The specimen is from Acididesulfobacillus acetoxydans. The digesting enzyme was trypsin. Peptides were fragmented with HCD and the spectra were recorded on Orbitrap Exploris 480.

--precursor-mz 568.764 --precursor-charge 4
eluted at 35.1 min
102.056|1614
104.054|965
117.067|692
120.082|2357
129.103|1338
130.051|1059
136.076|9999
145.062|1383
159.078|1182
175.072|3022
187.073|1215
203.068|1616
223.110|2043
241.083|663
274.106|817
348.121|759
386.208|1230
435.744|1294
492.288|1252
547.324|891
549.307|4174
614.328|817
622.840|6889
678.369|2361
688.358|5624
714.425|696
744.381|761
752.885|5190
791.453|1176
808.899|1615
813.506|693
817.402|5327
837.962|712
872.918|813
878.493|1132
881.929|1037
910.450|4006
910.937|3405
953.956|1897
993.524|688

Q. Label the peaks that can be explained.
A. 136.076 is imm Y | 622.840 is y10(2+) | 688.358 is y11(2+) | 817.402 is y13(2+) | 752.885 is y12(2+) | 549.307 is y9(2+) | 910.450 is y15(2+) | 175.072 is a2 | 120.082 is imm F | 953.956 is y16(2+) | 203.068 is b2 | 808.899 is y13-NH3(2+) | 102.056 is imm E | 435.744 is y7(2+) | 492.288 is y8(2+) | 386.208 is y6(2+) | 187.073 is int GE | 159.078 is int GE-CO | 881.929 is y14(2+) | 104.054 is imm M | 614.328 is y10-NH3(2+) | 274.106 is int SGE | 872.918 is y14-H2O(2+) | 744.381 is y12-NH3(2+) | 348.121 is b3-H2O

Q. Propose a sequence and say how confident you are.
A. DSYSGEEEMFNLVHAMRTR 99%
Looks chimeric with: GSDSIMWTLK (2+, m/z 569.28): 145.062 is b2 | 547.324 is y4 | 678.369 is y5 | 791.453 is y6 | 878.493 is y7